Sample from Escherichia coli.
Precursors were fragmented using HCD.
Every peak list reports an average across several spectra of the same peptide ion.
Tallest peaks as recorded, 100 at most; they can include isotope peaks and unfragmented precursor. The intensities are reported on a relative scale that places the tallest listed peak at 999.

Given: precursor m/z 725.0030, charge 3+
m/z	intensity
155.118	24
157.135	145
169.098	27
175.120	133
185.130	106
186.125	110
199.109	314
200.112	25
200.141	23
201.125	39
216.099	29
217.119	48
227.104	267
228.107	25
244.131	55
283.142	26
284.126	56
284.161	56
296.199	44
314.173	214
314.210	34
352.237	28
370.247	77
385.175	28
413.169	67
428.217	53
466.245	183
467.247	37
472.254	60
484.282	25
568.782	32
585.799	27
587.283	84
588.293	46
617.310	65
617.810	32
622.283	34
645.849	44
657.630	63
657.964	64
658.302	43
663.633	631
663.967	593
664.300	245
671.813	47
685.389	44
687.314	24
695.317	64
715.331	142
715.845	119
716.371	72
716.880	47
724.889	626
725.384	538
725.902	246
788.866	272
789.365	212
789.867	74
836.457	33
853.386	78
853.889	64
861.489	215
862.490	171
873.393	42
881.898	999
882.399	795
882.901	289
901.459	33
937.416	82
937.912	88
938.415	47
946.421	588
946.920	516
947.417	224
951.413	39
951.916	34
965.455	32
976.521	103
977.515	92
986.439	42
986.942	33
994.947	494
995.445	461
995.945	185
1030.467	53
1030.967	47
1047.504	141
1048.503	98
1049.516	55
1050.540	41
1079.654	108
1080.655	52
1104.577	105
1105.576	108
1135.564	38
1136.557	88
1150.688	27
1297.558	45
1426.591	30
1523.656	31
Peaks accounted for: 157.135 = a2, 169.098 = int(AP), 175.120 = y1, 185.130 = b2, 199.109 = int(PE-CO), 200.112 = int(PE-CO) isotope, 227.104 = int(PE), 228.107 = int(PE) isotope, 284.126 = int(PEG), 413.169 = int(PEGE), 466.245 = y3, 467.247 = y3 isotope, 622.283 = y9²⁺, 663.633 = y16³⁺, 663.967 = y16³⁺ isotope, 664.300 = y16³⁺ 2nd isotope, 671.813 = y10²⁺, 687.314 = y17³⁺, 695.317 = y5, 715.331 = y11²⁺, 788.866 = y12²⁺, 789.365 = y12²⁺ isotope, 789.867 = y12²⁺ 2nd isotope, 853.386 = y13²⁺, 853.889 = y13²⁺ isotope, 873.393 = y14-NH3²⁺, 881.898 = y14²⁺, 882.399 = y14²⁺ isotope, 882.901 = y14²⁺ 2nd isotope, 937.416 = y15-H2O²⁺, 937.912 = y15-H2O²⁺ isotope, 938.415 = y15-H2O²⁺ 2nd isotope, 946.421 = y15²⁺, 946.920 = y15²⁺ isotope, 947.417 = y15²⁺ 2nd isotope, 986.439 = y16-NH3²⁺, 986.942 = y16-NH3²⁺ isotope, 994.947 = y16²⁺, 995.445 = y16²⁺ isotope, 995.945 = y16²⁺ 2nd isotope, 1030.467 = y17²⁺, 1030.967 = y17²⁺ isotope
Call: IAPEGEFSVNYRDNDQYR
How sure: almost certain
Alternatives: n/a
Mods: none; Molecular formula: C94H137N27O33; Theoretical neutral mass: 2171.9872 Da; Protein's organism: Escherichia coli; Residues whose order the peaks leave open: N10-D13, N14-D15, Q16-Y17